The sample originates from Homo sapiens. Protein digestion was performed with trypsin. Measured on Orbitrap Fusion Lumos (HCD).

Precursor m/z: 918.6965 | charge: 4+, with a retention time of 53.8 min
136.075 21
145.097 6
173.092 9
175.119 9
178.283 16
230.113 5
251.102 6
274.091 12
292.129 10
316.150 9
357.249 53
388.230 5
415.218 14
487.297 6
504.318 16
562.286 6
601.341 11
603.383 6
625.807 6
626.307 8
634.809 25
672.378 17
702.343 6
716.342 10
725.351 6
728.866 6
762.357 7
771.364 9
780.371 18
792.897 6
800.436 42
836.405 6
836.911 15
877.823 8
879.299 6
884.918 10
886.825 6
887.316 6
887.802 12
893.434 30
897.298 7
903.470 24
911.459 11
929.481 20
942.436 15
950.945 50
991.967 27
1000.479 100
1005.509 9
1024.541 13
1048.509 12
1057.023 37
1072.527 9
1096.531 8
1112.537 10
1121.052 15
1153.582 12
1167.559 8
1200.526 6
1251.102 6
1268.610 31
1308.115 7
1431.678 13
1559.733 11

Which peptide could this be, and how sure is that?
1) TATQTGHTLLEDYQIVDNSQRENQEGAANVNVR: 99%

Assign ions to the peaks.
imm. Y at 136.075; a2 at 145.097; b2 at 173.092; y1 at 175.119; internal TQ at 230.113; internal YQ at 292.129; y3 at 388.230; y4 at 487.297; y5 at 601.341; b12-H2O++ at 625.807; b12-H2O++ isotope at 626.307; b12++ at 634.809; y6 at 672.378; b13++ at 716.342; y13++ at 728.866; b14-H2O++ at 771.364; b14++ at 780.371; y14++ at 792.897; y8 at 800.436; y15++ at 836.405; b15++ at 836.911; y16-NH3++ at 884.918; y16++ at 893.434; b9 at 911.459; y9 at 929.481; y17-NH3++ at 942.436; y17++ at 950.945; b18-H2O++ at 991.967; y18++ at 1000.479; b10 at 1024.541; y19-NH3++ at 1048.509; y19++ at 1057.023; y20-NH3++ at 1112.537; y20++ at 1121.052; b11 at 1153.582; b22++ at 1251.102; b12 at 1268.610; b23++ at 1308.115; b13 at 1431.678; b14 at 1559.733

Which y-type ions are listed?
y1, y3, y4, y5, y6, y8, y9, y13, y14, y15, y16, y17, y18, y19 and y20.

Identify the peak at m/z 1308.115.
The peak at m/z 1308.115 is b23++: the first 23 residues (TATQTGHTLLEDYQIVDNSQREN), charge 2+.

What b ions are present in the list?
b2, b9, b10, b11, b12, b13, b14, b15, b22 and b23.